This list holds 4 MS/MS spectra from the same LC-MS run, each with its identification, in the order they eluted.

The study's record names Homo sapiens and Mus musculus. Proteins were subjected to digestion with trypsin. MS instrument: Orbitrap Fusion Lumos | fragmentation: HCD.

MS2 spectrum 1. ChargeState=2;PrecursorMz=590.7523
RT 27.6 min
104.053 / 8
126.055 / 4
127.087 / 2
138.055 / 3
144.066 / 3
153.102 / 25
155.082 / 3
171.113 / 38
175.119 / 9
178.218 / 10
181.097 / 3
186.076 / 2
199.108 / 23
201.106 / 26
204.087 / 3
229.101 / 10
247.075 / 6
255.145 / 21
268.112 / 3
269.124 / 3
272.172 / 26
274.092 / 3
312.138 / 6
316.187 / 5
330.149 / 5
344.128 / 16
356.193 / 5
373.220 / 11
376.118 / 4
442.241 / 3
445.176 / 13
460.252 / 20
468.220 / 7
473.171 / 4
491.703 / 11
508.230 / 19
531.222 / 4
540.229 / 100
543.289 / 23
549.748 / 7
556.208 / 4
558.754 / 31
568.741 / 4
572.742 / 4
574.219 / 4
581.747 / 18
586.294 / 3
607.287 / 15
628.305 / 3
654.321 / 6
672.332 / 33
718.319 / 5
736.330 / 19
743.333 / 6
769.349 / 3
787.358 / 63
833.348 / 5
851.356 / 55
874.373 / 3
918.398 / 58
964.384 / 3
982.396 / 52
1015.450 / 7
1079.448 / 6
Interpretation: TPMDEM[+15.9949]STPR - 0.99
Peak assignments:
ion	m/z
Imm-M	104.05
a(2)	171.11
y(1)	175.12
b(2)-H2O	181.10
b(2)	199.11
int. PM-CO	201.11
int. PM	229.10
int. MD	247.08
y(2)-NH3	255.15
y(2)	272.17
b(3)-H2O	312.14
b(3)	330.15
int. PMD	344.13
y(3)-NH3	356.19
y(3)	373.22
int. MDE	376.12
y(4)-H2O	442.24
b(4)	445.18
y(4)	460.25
int. PMDE	473.17
y(8) 2+	491.70
y(9)-CH4SO 2+	508.23
y(9)-H2O 2+	531.22
y(9) 2+	540.23
y(5)-CH4SO	543.29
b(5)-H2O	556.21
precursor-CH4SO 2+	558.75
b(5)	574.22
precursor-H2O 2+	581.75
y(5)	607.29
y(6)-CH4SO	672.33
y(6)-H2O	718.32
y(6)	736.33
y(7)-CH4SO	787.36
y(7)-H2O	833.35
y(7)	851.36
y(8)-CH4SO	918.40
y(8)-H2O	964.38
y(8)	982.40
y(9)-CH4SO	1015.45
y(9)	1079.45

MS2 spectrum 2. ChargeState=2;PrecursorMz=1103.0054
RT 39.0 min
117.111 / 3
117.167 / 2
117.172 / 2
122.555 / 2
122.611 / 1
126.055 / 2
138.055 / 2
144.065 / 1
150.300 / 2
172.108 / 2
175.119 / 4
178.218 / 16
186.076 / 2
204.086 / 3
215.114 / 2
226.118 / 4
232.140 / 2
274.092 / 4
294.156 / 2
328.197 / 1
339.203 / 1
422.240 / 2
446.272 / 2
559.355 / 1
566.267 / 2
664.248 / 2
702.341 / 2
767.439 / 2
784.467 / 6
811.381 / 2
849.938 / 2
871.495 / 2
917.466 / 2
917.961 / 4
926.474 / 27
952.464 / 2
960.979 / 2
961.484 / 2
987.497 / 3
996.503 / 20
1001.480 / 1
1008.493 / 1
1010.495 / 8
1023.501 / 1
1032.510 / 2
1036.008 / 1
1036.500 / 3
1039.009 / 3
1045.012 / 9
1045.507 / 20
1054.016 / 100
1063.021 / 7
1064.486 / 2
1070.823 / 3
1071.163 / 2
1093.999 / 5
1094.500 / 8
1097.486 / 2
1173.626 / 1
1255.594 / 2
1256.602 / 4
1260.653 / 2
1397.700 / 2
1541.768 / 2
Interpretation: DAS[+79.9663]PGRGSHSQSSSPGALTLGR - 0.98
Peak assignments:
ion	m/z
y(1)	175.12
y(2)-NH3	215.11
int. PGA	226.12
y(2)	232.14
y(3)-NH3	328.20
int. PGAL	339.20
y(4)	446.27
y(5)	559.36
b(6)-H3PO4	566.27
b(6)	664.25
y(8)-NH3	767.44
y(8)	784.47
y(9)	871.50
y(19)-H2O 2+	917.47
y(19)-NH3 2+	917.96
y(19) 2+	926.47
y(20)-H3PO4 2+	960.98
y(20)-H3PO4 2+ isotope	961.48
y(21)-H3PO4 2+	996.50
precursor-H3PO4 2+	1054.02
precursor-H2O 2+	1094.00
precursor-NH3 2+	1094.50
y(12)	1173.63
y(13)	1260.65
y(14)	1397.70
y(16)	1541.77

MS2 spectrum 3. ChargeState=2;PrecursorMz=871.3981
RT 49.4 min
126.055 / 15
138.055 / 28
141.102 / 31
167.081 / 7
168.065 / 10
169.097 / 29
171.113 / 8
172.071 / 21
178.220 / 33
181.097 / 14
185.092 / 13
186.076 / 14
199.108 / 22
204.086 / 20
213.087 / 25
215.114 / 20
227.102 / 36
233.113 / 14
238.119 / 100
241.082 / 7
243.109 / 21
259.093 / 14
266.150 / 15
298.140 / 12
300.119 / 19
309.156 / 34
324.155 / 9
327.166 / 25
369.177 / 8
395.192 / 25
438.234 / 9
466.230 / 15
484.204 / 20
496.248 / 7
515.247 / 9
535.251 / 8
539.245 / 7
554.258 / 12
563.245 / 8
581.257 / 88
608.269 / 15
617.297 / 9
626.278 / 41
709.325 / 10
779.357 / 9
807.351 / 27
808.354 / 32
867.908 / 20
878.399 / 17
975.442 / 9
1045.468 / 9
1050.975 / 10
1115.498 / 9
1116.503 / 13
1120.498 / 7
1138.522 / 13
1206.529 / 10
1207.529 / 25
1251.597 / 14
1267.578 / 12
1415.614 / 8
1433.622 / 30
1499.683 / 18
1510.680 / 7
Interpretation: GGGAPPSGGASSGPTIEEVD - 0.90
Peak assignments:
ion	m/z
b(3)	172.07
a(4)	215.11
y(2)	233.11
b(4)	243.11
b(10)	709.33
b(15)-H2O	1120.50
b(16)	1251.60
y(16)	1499.68

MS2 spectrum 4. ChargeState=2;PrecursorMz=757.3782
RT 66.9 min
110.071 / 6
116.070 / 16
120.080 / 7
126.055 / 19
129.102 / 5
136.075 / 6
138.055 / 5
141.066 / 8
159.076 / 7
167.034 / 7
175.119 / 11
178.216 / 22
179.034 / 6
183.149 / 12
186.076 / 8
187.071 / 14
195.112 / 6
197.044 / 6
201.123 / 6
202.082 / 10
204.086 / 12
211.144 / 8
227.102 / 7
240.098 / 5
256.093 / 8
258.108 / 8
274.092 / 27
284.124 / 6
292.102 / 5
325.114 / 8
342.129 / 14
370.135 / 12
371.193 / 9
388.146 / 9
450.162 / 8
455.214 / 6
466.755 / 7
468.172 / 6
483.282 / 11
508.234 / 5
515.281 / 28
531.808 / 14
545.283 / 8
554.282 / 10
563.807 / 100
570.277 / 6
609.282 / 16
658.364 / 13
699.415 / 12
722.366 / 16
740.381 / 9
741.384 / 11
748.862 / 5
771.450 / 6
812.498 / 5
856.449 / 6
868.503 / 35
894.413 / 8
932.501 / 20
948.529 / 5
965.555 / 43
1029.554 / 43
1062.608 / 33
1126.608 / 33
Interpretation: ADSNPPPLLTWM[+15.9949]R - 0.90; or ADSNPPPLLTW[+15.9949]MR - 0.05
The fragments leave the site open.
Peak assignments under the best match:
ion	m/z
a(2)	159.08
y(1)	175.12
b(2)	187.07
b(3)-H2O	256.09
b(4)-H2O	370.14
b(4)	388.15
y(7) 2+	466.76
b(5)-NH3	468.17
y(8)-CH4SO 2+	483.28
y(3)	508.23
y(8) 2+	515.28
y(9)-CH4SO 2+	531.81
y(4)-CH4SO	545.28
y(9) 2+	563.81
y(4)	609.28
y(5)-CH4SO	658.36
y(5)	722.37
precursor-NH3 2+	748.86
y(6)-CH4SO	771.45
y(7)-CH4SO	868.50
y(7)	932.50
y(8)-CH4SO	965.56
y(8)	1029.55
y(9)-CH4SO	1062.61
y(9)	1126.61